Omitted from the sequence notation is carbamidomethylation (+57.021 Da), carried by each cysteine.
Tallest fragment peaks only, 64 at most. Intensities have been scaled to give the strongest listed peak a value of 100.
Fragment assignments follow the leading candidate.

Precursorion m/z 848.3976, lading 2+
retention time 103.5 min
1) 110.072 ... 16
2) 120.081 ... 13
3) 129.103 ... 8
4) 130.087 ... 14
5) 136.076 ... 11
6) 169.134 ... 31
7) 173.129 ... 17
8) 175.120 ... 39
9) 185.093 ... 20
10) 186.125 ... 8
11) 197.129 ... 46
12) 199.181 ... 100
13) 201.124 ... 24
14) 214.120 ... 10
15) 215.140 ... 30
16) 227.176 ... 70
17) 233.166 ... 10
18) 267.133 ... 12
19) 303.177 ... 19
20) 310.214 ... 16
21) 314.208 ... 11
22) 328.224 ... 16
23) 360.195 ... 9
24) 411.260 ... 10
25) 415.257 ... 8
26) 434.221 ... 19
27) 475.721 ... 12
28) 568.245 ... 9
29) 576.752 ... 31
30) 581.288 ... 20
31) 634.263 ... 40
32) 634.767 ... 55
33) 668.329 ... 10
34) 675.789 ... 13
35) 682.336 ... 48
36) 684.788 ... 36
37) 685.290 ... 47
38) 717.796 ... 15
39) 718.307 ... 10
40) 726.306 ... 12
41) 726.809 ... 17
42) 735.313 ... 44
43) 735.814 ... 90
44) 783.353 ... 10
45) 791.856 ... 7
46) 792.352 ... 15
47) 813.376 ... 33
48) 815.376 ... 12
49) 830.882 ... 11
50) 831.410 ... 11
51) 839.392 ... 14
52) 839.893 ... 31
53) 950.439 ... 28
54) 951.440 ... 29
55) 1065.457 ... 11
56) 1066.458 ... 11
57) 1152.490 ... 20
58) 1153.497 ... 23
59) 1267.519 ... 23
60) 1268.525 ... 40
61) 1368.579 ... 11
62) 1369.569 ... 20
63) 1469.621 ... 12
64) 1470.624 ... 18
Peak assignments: 175.120 y1 +R, 303.177 y2 +Q, 434.221 y3 +M, 581.288 y4 +F, 682.336 y5 +T, 813.376 y6 +M, 950.439 y7 +H, 475.721 y7++, 1065.457 y8 +D, 1152.490 y9 +S, 576.752 y9++, 1267.519 y10 +N[+0.9840], 634.263 y10++, 1368.579 y11 +T, 684.788 y11++, 1469.621 y12 +T, 735.313 y12++, 791.856 y13++ +L, 227.176 b2 +LL, 328.224 b3 +T, 568.245 y9-NH3++, 675.789 y11-H2O++, 726.306 y12-H2O++, 726.809 y12-NH3++, 310.214 b3-H2O, 411.260 b4-H2O, 199.181 a2, 839.392 p-H2O++, 839.893 p-NH3++, 197.129 LT-H2O internal, 215.140 LT internal, 110.072 immonium H, 120.081 immonium F, 634.767 y10++ iso1, 685.290 y11++ iso1, 951.440 y7 iso1, 1066.458 y8 iso1, 1153.497 y9 iso1, 1470.624 y12 iso1
Matches:
  LLTTN[+0.9840]SDHMTFMQR (0.99)
Modified residues: deamidation on N5; Precursor error: +3.0 ppm; Matched intensity: 71%; Organism: Homo sapiens; Neutral mass: 1694.781 Da; Stretches of unproven order: none

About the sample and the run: In terms of species, the sample is from Homo sapiens. Sample conditions: method: Q Exactive, LC-MS/MS. The proteins were cleaved with trypsin. The fragmentation method was HCD.